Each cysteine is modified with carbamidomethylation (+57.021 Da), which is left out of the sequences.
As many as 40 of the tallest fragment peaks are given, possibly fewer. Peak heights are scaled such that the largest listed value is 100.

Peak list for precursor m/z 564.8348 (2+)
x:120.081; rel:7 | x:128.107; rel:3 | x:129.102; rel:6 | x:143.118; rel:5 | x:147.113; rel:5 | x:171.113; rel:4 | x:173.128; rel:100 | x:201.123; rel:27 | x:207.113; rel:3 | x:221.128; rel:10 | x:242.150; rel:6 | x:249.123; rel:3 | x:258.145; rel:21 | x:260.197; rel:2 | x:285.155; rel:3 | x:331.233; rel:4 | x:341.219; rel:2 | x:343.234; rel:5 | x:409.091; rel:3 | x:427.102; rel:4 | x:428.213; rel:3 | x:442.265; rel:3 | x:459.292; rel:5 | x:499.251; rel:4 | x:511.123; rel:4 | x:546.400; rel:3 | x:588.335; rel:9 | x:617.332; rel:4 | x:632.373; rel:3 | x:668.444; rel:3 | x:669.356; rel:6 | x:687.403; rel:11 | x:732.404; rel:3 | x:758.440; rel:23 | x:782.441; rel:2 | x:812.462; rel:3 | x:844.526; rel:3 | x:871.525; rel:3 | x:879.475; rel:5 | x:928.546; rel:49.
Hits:
- TVGLAVEQAIK (0.99)
Chemical formula: C50H89N13O16
Precursor mass error: +0.0 ppm
Explained intensity: 78%
Neutral mass: 1127.655 Da
Residues the ladder does not order: T1-V2
Peak annotations: a2 (173.128); y9 (928.546); b2 (201.123); y7 (758.440); b3 (258.145); y6 (687.403); y5 (588.335); y1-H2O (129.102); GLA internal (242.150); y4 (459.292); GL-CO internal (143.118); y1 (147.113); GL internal (171.113); y3 (331.233); AVEQ internal (428.213); y8 (871.525); b5 (442.265); VGLA internal (341.219); y2 (260.197)

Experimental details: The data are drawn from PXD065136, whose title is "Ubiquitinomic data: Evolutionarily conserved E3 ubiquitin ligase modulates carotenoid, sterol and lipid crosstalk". Sample species: Phaffia rhodozyma. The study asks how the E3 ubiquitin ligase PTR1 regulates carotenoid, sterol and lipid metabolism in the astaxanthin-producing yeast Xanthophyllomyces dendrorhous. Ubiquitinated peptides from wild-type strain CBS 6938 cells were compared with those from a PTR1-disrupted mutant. Protein cleavage by trypsin. The mass spectrometer used was Q Exactive HF-X, with HCD as the fragmentation method.